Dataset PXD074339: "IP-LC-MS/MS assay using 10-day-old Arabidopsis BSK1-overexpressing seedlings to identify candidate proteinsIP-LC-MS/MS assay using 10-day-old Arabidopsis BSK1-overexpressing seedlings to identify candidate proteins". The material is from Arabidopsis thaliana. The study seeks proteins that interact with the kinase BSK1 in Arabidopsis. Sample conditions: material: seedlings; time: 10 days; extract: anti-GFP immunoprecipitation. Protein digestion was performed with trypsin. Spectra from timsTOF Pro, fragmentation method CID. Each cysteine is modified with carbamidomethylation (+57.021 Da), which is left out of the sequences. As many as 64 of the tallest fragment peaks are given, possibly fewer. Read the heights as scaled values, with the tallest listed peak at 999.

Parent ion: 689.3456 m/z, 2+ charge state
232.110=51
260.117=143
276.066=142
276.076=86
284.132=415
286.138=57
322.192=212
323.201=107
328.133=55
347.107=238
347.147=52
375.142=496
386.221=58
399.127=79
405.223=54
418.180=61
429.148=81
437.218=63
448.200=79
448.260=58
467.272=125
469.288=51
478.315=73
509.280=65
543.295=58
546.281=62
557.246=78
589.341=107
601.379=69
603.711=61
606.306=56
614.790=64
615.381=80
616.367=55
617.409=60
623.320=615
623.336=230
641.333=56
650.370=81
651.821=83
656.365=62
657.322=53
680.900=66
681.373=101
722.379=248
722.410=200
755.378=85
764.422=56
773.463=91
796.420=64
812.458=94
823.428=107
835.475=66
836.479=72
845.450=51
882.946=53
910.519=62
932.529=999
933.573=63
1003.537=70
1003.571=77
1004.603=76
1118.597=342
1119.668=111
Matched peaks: y2 at 322.192 | y3 at 437.218 | y5 at 623.320 | y7 at 835.475 | y8 at 932.529 | y9 at 1003.571 | y10 at 1118.597 | b3 at 375.142 | b7 at 755.378 | a2 at 232.110 | a3 at 347.147 | int CDA at 347.107 | y7 isotope at 836.479
Rank 1: VCDAPLVSVDFR
How sure: 0.99
Formula: C60H96N16O19S | Monoisotopic mass: 1376.6758 Da | Intensity explained: 42% | Cleavages seen: 7 of 11 | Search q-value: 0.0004 | Observed mass: 1376.677 Da